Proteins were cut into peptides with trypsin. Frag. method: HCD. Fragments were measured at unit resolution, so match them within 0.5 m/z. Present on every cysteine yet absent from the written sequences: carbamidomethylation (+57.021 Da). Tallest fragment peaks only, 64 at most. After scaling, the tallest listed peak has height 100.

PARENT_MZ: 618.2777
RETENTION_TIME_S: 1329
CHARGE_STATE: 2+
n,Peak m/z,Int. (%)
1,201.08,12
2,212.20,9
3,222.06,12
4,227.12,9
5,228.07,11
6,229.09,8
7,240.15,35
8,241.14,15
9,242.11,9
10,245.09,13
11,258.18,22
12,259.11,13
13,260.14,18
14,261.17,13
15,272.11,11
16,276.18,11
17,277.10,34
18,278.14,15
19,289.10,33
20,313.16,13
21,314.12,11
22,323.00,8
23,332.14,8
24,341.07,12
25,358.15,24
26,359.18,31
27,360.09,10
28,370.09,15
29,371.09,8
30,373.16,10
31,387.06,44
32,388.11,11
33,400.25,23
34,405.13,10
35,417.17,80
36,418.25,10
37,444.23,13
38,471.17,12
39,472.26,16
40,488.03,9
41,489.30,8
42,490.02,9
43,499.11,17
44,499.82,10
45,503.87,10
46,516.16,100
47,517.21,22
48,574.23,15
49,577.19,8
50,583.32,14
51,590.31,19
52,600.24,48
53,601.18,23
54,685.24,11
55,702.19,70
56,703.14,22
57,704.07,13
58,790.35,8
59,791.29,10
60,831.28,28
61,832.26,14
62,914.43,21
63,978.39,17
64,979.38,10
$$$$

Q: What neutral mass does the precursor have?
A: 1234.541 Da, found by subtracting 1.00728 from the m/z and multiplying the difference by 2.

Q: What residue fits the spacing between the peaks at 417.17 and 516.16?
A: Observed 98.99, residue mass 99.07, matched to valine (V).

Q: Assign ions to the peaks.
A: 289.10 [y2], 417.17 [y3], 516.16 [y4], 702.19 [y5], 831.28 [y6], 978.39 [y7], 258.18 [b2], 405.13 [b3], 272.11 [y2-NH3], 240.15 [b2-H2O], 387.06 [b3-H2O], 418.25 [y3 iso1], 517.21 [y4 iso1], 703.14 [y5 iso1], 832.26 [y6 iso1], 979.38 [y7 iso1]

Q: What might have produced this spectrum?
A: EQM[Oxidation]EWVQNR (very strong)

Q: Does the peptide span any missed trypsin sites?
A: No.

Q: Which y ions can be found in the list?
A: y2, y3, y4, y5, y6 and y7.

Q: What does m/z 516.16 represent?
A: m/z 516.16 is labelled y4, which refers to the last 4 residues (VQNR), charge 1+.